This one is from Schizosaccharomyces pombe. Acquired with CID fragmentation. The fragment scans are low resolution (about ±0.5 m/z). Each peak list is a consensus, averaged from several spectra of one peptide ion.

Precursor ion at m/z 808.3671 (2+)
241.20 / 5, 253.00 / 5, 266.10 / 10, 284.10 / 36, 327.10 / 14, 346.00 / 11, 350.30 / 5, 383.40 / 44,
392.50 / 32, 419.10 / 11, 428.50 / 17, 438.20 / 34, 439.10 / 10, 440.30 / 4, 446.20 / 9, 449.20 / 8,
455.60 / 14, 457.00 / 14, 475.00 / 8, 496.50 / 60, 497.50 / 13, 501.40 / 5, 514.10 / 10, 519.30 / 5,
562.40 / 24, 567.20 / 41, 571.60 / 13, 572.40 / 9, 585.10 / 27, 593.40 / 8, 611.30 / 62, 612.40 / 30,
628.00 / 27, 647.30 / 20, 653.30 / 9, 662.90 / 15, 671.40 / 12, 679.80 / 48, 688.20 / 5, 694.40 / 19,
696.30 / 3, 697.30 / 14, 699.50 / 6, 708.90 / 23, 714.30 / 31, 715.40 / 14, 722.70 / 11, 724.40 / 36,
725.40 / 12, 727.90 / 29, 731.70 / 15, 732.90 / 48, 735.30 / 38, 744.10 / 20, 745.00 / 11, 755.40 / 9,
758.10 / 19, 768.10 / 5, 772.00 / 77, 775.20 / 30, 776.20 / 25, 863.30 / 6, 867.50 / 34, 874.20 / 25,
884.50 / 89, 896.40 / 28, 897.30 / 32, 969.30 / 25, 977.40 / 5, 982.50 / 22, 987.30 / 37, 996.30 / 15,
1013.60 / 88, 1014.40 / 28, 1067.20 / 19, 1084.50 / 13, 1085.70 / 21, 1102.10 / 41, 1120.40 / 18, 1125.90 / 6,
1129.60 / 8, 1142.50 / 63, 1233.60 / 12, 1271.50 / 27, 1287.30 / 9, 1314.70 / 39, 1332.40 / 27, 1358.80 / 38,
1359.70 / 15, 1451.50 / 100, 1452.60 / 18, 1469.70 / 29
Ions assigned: 284.10 [y2 +HK], 383.40 [y3 +V], 496.50 [y4 +I], 611.30 [y5 +D], 724.40 [y6 +L], 884.50 [y7 +C(+57.02)], 1013.60 [y8 +E], 1142.50 [y9 +E], 1271.50 [y10 +E], 1358.80 [y11 +S], 679.80 [y11++], 744.10 [y12++ +Q], 1120.40 [b9], 1233.60 [b10 +I], 1332.40 [b11 +V], 1469.70 [b12 +H], 266.10 [y2-H2O], 593.40 [y5-H2O], 241.20 [b2-NH3], 327.10 [b3-H2O], 585.10 [b5-H2O], 714.30 [b6-H2O], 874.20 [b7-H2O], 446.20 [a4], 977.40 [a8], 497.50 [y4 M+1], 612.40 [y5 M+1], 715.40 [b6-H2O M+1], 725.40 [y6 M+1], 1014.40 [y8 M+1], 1359.70 [y11 M+1]
Suggested sequence: EQSEEEC(+57.02)LDIVHK (confidence 0.99)
Mods: carbamidomethylation on C7
Molecular formula: C66H106N18O27S